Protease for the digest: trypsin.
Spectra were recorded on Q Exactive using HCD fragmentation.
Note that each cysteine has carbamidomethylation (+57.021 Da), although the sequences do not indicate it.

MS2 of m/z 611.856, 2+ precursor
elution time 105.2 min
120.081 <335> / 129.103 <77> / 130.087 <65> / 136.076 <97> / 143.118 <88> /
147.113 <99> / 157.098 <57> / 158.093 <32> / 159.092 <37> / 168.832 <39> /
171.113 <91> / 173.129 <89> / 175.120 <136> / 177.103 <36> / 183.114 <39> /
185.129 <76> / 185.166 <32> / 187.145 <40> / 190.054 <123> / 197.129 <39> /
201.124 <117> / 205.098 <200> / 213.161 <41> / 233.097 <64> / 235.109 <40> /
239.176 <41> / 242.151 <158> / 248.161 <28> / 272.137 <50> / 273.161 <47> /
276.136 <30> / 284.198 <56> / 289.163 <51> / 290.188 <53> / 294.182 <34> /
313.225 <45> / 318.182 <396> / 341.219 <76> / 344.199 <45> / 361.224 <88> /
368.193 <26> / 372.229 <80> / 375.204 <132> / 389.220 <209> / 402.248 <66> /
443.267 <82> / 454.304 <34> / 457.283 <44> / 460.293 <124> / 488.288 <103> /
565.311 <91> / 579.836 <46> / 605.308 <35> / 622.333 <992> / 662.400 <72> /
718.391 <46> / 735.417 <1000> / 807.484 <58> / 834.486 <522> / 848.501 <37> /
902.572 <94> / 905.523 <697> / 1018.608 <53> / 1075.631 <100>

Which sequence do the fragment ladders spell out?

With m/z 611.856 and charge 2+, the precursor has a neutral mass of 1221.697 Da.

y series, C-terminal end first, starting from the mass of water plus a proton (19.018):
y1 175.120: +156.102 = R
y2 289.163: +114.043 = N
y3 402.248: +113.085 = L/I
y4 565.311: +163.063 = Y
y5 622.333: +57.022 = G
y6 735.417: +113.084 = L/I
y7 834.486: +99.069 = V
y8 905.523: +71.037 = A
y9 1018.608: +113.085 = L/I
y10 1075.631: +57.023 = G
From the last y ion up to MH+: 147.07 = F

Reading the b ions from the N-terminus, with a proton (1.007) as the start:
b2 205.098: +204.091 = a mass that would fit F + G
b3 318.182: +113.084 = L/I
b4 389.220: +71.038 = A
b5 488.288: +99.068 = V

The match is FGIAVLGYLNR (calculated mass 1221.687 Da). These steps cannot tell L from I.

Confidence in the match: fairly high, 90%
Ion assignments: 120.08 is imm(F) | 136.08 is imm(Y) | 143.12 is internal GI-CO | 158.09 is y1-NH3+ | 171.11 is internal GI | 175.12 is y1+ | 177.10 is a2+ | 185.13 is internal IA | 185.17 is internal VL-CO | 205.10 is b2+ | 213.16 is internal VL | 242.15 is internal GIA | 272.14 is y2-NH3+ | 284.20 is internal IAV | 289.16 is y2+ | 290.19 is a3+ | 318.18 is b3+ | 341.22 is internal GIAV | 361.22 is a4+ | 389.22 is b4+ | 402.25 is y3+ | 460.29 is a5+ | 488.29 is b5+ | 565.31 is y4+ | 605.31 is y5-NH3+ | 622.33 is y5+ | 718.39 is y6-NH3+ | 735.42 is y6+ | 834.49 is y7+ | 905.52 is y8+ | 1018.61 is y9+ | 1075.63 is y10+